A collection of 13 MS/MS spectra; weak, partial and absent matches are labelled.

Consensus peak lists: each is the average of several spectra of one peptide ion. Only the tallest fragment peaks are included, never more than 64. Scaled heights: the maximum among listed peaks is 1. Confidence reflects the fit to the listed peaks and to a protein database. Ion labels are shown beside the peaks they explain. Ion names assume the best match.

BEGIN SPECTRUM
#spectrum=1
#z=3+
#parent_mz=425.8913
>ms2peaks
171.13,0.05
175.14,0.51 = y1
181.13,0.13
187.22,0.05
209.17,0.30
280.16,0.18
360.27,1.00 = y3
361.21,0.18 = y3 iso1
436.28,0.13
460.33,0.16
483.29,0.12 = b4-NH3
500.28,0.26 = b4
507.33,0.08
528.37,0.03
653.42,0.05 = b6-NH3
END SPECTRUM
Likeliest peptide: YQHAAVFVNAR
Est. probability: 90%
Elemental formula: C58H86N18O15; Theoretical neutral mass: 1274.6520 Da

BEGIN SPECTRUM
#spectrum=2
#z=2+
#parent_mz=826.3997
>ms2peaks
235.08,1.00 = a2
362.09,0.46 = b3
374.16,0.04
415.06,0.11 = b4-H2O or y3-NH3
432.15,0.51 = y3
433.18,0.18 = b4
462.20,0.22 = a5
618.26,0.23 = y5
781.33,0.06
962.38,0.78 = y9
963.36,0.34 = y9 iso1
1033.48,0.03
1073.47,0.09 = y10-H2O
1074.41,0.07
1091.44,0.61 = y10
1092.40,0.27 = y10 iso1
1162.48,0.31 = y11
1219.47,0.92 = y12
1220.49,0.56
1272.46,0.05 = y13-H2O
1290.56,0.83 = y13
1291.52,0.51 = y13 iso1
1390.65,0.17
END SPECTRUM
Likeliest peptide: VYVAGAEGSAEADKER
Est. probability: 90%
Elemental formula: C69H110N20O27; Theoretical neutral mass: 1650.7849 Da

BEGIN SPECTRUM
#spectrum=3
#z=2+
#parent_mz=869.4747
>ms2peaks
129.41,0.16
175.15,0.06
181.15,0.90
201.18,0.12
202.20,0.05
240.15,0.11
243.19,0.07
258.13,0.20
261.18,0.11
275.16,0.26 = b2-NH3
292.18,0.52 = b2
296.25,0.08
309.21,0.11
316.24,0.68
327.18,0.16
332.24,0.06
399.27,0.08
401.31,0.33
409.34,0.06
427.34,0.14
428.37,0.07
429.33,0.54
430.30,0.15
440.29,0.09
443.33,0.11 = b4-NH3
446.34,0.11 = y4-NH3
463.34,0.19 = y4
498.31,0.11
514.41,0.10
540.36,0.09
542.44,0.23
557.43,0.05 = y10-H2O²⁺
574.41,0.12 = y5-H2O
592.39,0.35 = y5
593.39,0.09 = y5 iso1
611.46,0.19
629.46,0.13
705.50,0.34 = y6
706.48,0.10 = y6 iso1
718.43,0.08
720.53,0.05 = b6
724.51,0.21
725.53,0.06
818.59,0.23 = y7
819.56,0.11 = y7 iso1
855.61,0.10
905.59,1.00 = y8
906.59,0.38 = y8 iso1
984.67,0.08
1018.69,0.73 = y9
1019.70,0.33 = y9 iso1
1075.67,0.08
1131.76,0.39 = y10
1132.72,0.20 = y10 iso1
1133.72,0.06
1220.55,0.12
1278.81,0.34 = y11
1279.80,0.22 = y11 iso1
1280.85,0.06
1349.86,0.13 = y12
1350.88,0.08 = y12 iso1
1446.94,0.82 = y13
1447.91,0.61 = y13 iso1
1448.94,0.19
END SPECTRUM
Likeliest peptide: YQPAFLISLIEQSTK
Est. probability: 99%
Elemental formula: C81H128N18O24; Theoretical neutral mass: 1736.9349 Da

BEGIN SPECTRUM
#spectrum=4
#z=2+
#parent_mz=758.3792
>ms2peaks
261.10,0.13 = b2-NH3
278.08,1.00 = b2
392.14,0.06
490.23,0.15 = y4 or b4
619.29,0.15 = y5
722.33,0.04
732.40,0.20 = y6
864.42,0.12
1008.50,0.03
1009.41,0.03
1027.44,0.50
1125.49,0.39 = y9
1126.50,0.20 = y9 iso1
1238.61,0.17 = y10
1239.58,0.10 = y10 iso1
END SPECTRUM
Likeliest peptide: YNLVYMIEESVR
Est. probability: 90%
Elemental formula: C68H106N16O21S; Theoretical neutral mass: 1514.7439 Da

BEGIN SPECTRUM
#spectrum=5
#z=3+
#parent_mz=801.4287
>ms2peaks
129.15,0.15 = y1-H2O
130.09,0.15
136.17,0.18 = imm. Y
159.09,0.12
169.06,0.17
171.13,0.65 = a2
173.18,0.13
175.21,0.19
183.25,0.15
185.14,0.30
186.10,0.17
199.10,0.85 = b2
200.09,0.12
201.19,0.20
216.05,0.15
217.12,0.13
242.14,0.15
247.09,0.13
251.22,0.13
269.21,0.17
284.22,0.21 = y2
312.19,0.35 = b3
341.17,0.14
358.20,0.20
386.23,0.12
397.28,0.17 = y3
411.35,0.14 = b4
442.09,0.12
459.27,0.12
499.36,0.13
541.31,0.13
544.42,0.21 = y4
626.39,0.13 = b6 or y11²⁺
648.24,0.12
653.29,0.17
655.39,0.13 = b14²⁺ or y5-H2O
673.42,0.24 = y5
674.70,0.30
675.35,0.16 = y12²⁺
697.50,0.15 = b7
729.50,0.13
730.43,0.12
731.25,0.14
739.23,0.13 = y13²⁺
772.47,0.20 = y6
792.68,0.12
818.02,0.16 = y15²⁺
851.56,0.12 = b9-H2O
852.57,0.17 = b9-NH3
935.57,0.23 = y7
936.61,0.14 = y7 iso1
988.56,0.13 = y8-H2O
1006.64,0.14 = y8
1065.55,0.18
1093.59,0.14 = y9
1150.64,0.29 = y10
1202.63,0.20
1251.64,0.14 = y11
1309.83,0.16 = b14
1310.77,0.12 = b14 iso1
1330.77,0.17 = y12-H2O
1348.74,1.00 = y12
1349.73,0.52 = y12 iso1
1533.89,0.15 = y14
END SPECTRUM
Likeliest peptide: VVIVTNAATGQPTGSAYVEFLHK
Est. probability: 99%
Elemental formula: C109H172N28O33; Theoretical neutral mass: 2401.2642 Da

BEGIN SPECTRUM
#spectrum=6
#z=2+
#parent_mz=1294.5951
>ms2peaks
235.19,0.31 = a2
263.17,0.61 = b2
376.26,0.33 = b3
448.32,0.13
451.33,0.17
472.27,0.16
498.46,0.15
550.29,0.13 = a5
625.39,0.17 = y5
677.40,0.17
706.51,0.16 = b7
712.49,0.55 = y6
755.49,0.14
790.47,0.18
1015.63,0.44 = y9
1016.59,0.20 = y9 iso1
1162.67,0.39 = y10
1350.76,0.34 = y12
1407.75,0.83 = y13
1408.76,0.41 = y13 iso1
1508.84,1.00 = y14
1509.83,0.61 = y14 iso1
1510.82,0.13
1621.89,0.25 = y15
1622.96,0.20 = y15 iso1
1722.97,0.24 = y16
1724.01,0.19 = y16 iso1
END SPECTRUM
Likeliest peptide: YVIAMGAC[Carbamidomethyl]TITGGMFSTDSYSTVR
Est. probability: 99%
Elemental formula: C111H174N28O37S3; Theoretical neutral mass: 2587.1757 Da; Species: Zea mays

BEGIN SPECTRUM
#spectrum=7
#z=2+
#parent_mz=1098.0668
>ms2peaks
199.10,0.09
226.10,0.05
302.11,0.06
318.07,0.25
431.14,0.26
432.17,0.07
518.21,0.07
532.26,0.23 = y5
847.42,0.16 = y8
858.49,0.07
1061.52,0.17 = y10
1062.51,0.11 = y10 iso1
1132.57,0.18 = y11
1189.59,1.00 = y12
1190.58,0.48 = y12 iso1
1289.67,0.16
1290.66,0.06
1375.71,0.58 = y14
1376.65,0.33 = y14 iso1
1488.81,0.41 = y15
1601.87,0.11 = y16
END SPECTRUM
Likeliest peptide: YLMGEILSVGADVSEVEAGKK
Est. probability: 90%
Elemental formula: C96H159N23O33S; Theoretical neutral mass: 2194.1191 Da

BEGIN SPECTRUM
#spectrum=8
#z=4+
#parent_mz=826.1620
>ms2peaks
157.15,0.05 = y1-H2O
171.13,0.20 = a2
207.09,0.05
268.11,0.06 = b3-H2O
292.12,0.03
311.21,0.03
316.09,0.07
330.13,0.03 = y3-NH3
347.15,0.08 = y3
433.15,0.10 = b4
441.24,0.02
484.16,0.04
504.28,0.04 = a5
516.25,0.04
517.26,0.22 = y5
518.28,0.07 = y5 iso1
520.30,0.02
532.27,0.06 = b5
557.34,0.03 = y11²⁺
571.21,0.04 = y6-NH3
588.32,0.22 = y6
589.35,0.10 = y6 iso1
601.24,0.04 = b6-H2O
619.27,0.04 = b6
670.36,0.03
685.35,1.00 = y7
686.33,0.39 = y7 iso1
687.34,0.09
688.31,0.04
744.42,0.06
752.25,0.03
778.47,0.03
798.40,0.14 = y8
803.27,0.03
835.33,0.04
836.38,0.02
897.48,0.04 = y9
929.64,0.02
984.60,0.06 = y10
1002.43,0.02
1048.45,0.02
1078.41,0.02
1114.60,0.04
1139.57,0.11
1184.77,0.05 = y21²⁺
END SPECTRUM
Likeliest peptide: VVSFVSWELFDEQSDEYKESVLPAAVTAR
Est. probability: 90%
Elemental formula: C150H225N35O49; Theoretical neutral mass: 3300.6190 Da; Species: Zea mays

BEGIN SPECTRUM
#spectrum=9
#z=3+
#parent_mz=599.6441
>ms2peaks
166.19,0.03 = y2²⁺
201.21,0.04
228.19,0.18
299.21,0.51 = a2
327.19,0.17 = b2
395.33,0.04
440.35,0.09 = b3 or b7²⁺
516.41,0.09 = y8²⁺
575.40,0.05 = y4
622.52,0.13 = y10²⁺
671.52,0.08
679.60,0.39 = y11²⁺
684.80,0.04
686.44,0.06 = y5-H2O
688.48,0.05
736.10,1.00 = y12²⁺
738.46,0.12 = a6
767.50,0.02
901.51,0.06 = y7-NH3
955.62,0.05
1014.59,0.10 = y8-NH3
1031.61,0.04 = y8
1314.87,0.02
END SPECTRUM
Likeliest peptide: YYLNLVLVDEEDRR
Est. probability: 90%
Elemental formula: C80H125N21O26; Theoretical neutral mass: 1795.9105 Da

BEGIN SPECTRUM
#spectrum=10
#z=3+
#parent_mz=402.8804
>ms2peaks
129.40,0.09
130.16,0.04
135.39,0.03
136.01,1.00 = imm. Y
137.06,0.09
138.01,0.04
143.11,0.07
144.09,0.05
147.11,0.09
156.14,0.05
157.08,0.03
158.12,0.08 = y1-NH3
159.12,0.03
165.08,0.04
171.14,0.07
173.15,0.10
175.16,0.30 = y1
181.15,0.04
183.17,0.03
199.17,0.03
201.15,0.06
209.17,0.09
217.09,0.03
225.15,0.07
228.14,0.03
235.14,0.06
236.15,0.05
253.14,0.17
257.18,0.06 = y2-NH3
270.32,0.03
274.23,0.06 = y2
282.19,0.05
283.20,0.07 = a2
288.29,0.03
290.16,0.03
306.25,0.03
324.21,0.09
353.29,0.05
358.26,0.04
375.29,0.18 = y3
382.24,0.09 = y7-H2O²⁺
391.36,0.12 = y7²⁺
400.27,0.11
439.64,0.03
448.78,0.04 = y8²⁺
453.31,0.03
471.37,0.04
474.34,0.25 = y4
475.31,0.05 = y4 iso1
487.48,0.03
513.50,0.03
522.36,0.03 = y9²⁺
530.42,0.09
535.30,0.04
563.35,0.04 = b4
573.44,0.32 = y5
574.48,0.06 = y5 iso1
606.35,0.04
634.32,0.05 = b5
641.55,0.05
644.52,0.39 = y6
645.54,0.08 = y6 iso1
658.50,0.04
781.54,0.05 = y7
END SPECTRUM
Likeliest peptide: YFDHAVVTVR
Est. probability: 99%
Elemental formula: C56H83N15O15; Theoretical neutral mass: 1205.6193 Da

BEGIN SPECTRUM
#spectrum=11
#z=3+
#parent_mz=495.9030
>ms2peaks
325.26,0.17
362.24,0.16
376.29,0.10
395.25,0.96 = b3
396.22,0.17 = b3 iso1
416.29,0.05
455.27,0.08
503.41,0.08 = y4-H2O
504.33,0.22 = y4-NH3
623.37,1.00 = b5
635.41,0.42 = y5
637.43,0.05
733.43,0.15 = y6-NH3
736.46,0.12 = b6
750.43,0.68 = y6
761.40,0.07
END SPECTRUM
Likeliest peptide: WHAPMIDNPNYK
Est. probability: 90%
Elemental formula: C68H96N18O18S; Theoretical neutral mass: 1484.6871 Da

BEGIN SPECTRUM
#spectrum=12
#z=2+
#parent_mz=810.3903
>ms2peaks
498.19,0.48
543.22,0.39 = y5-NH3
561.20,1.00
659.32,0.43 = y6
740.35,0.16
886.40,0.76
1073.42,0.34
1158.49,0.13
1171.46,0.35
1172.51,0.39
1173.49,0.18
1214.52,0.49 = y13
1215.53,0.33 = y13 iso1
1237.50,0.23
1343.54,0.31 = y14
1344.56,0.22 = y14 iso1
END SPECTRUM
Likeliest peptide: YLEGGAGSPEVPMNAK
Est. probability: 60%

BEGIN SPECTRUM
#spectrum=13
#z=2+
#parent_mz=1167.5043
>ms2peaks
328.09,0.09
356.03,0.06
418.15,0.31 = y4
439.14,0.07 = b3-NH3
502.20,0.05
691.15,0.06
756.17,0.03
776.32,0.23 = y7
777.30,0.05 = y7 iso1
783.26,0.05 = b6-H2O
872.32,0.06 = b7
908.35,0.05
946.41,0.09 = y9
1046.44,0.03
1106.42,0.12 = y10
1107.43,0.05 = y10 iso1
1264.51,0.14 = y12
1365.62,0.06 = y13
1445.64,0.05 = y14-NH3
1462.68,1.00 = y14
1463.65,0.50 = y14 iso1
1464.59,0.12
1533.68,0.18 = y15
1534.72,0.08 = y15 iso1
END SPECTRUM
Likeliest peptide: YYEDETAPTGTC[Carbamidomethyl]AVC[Carbamidomethyl]VVGGER
Est. probability: 90%
Elemental formula: C97H148N26O37S2; Theoretical neutral mass: 2332.9940 Da

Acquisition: Organism: Zea mays. Note that fragmentation was by HCD. MS2 resolution: low (0.5 m/z tolerance).